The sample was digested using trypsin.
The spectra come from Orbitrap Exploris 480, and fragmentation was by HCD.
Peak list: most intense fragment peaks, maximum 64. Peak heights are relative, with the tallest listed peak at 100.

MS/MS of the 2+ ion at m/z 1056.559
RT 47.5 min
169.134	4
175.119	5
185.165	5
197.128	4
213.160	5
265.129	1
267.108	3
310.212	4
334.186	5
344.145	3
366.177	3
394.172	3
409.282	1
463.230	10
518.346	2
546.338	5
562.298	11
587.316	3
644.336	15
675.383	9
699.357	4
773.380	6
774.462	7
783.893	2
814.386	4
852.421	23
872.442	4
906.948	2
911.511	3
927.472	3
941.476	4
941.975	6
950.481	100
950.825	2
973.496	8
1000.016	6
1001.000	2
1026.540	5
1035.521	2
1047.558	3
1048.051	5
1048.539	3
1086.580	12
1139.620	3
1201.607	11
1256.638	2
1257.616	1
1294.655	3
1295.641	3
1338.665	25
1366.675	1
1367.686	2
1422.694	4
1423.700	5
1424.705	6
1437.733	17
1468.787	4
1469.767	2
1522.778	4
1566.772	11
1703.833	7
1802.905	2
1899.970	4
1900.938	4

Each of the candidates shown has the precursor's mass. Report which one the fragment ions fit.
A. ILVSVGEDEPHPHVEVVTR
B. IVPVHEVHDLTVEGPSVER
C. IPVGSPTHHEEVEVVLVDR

IVPVHEVHDLTVEGPSVER, option B. Matched ions (b and y): 2 for A, 27 for B and 4 for C.

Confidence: high
Annotated peaks:
  169.13 internal VP-CO
  175.12 y1
  185.17 a2
  197.13 internal VP
  213.16 b2
  267.11 internal HE
  310.21 b3
  334.19 internal PVH
  366.18 internal VHE
  409.28 b4
  463.23 internal PVHE
  518.35 a5
  546.34 b5
  562.30 internal PVHEV
  587.32 y5
  644.34 y6
  675.38 b6
  699.36 internal PVHEVH
  773.38 y7
  783.89 y14(2+)
  852.42 y15(2+)
  872.44 y8
  911.51 b8
  941.48 y17-H2O(2+)
  941.98 y17-NH3(2+)
  950.48 y17(2+)
  973.50 y9
  1000.02 y18(2+)
  1026.54 b9
  1047.56 prec-H2O(2+)
  1048.05 prec-NH3(2+)
  1086.58 y10
  1139.62 b10
  1201.61 y11
  1338.67 y12
  1437.73 y13
  1468.79 b13
  1566.77 y14
  1703.83 y15
  1802.91 y16
  1899.97 y17